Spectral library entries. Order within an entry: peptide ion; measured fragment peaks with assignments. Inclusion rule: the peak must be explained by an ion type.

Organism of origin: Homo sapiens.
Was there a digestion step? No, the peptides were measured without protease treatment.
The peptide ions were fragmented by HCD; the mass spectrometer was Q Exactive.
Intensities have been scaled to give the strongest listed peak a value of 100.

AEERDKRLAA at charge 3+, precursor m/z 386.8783
BEGIN PEAKS
- 84.045[3] "imm E-H2O"
- 84.081[1] "imm K-NH3"
- 86.097[4] "imm L/I"
- 90.055[9] "y1"
- 102.055[11] "imm E"
- 161.092[3] "y2"
- 173.092[32] "a2"
- 201.087[13] "b2"
- 271.176[5] "y5-NH3^2+"
- 279.690[9] "y5^2+"
- 320.186[4] "y8^3+"
- 363.200[10] "y9^3+"
- 380.874[1] "precursor-H2O^3+"
- 381.207[3] "precursor-NH3^3+"
- 401.178[3] "int ERD"
- 415.254[11] "y7^2+"
- 430.276[4] "y4"
- 443.229[3] "b7^2+"
- 470.772[9] "y8-H2O^2+"
- 471.264[10] "y8-NH3^2+"
- 479.775[80] "y8^2+"
- 499.772[10] "b8^2+"
- 526.285[2] "b9-H2O^2+"
- 526.781[6] "b9-NH3^2+"
- 530.220[6] "int EERD"
- 535.291[28] "b9^2+"
- 544.297[100] "y9^2+"
- 558.372[10] "y5"
- 601.257[9] "b5"
END PEAKS
Reliability: confident, 99%

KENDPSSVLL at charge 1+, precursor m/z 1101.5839
BEGIN PEAKS
- 84.081[11] "imm K-NH3"
- 86.097[6] "imm L/I"
- 371.192[15] "int PSSV"
- 372.190[4] "b3"
- 484.278[18] "int PSSVL"
- 487.215[82] "b4"
- 615.371[100] "y6"
- 671.295[11] "b6"
- 740.318[4] "b7-H2O"
- 758.329[18] "b7"
- 829.405[9] "a8"
- 839.387[18] "b8-H2O"
- 840.376[9] "b8-NH3"
- 844.440[5] "y8"
- 857.399[95] "b8"
- 952.474[10] "b9-H2O"
- 970.485[78] "b9"
- 1083.572[23] "precursor-H2O"
END PEAKS
Reliability: confident, 99%